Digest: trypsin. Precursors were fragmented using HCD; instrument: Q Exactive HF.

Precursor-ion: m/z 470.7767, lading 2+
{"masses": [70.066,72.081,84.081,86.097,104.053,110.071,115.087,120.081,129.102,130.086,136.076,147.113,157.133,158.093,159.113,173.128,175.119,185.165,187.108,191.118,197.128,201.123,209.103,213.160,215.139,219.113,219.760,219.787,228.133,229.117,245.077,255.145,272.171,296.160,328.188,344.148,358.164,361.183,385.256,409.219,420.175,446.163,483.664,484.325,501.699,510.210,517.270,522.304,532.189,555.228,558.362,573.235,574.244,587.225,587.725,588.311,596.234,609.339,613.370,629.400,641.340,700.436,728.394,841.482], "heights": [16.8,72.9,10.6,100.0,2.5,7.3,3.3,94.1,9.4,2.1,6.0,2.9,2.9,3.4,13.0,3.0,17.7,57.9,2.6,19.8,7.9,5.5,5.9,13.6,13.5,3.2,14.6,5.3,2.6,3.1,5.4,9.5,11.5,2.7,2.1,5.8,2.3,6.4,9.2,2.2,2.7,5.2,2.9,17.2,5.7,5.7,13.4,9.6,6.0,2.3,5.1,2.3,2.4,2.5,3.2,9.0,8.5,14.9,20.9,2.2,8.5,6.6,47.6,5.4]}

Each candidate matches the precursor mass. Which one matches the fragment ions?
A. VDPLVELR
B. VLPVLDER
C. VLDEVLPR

C

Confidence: secure
Annotated peaks: 175.119 [y1]; 272.171 [y2]; 385.256 [y3]; 484.325 [y4]; 613.370 [y5]; 728.394 [y6]; 841.482 [y7]; 213.160 [b2]; 328.188 [b3]; 158.093 [y1-17]; 255.145 [y2-17]; 185.165 [a2]; 201.123 [int. LD-28]; 229.117 [int. LD]; 245.077 [int. DE]; 344.148 [int. DEV]; 358.164 [int. LDE]; 70.066 [P immonium]; 72.081 [V immonium]; 86.097 [L/I immonium]